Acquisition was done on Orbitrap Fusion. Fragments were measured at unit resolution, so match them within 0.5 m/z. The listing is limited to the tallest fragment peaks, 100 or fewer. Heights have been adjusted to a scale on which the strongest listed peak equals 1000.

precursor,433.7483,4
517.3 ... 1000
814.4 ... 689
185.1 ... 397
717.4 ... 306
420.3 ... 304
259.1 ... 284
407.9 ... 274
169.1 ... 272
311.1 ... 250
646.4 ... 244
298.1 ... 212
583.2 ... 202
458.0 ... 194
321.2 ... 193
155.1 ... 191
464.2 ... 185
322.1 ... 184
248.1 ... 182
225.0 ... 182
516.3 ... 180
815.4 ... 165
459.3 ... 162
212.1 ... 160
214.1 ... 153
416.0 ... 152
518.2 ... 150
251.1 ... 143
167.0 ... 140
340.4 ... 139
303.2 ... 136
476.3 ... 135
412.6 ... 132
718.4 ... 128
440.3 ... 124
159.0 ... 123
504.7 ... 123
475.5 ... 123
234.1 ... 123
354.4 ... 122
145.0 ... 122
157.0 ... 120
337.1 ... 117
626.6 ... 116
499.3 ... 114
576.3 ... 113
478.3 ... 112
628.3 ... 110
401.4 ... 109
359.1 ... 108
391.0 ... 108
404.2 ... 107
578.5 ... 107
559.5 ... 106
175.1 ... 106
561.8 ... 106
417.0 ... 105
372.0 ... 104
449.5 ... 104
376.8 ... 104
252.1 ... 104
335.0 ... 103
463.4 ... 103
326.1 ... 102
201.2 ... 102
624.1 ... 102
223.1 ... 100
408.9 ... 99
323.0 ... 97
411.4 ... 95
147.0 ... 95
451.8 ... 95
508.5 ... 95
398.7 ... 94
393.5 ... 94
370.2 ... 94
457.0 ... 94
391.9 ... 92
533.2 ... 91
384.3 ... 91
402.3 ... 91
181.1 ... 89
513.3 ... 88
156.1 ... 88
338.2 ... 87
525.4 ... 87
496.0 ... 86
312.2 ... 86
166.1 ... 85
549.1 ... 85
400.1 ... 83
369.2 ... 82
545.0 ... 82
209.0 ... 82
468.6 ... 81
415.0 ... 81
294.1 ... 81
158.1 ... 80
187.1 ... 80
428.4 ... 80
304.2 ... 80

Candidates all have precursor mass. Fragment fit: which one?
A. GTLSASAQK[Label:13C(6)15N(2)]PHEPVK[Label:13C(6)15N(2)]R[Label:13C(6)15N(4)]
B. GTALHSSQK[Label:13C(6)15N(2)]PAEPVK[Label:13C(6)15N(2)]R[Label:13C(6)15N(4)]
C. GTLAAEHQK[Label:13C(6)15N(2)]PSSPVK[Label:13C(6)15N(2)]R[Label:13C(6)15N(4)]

B, i.e. GTALHSSQK[Label:13C(6)15N(2)]PAEPVK[Label:13C(6)15N(2)]R[Label:13C(6)15N(4)]. A count of matched b and y ions gives 16 for A, 21 for B and 15 for C.

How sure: confident
Explained peaks:
185.1  y(1)
321.2  y(2)
420.3  y(3)
517.3  y(4)
646.4  y(5)
717.4  y(6)
814.4  y(7)
159.0  b(2)
303.2  y(2)-H2O
212.1  b(3)-H2O
499.3  y(4)-H2O or b(10)-H2O 2+
518.2  y(4) isotope
718.4  y(6) isotope
815.4  y(7) isotope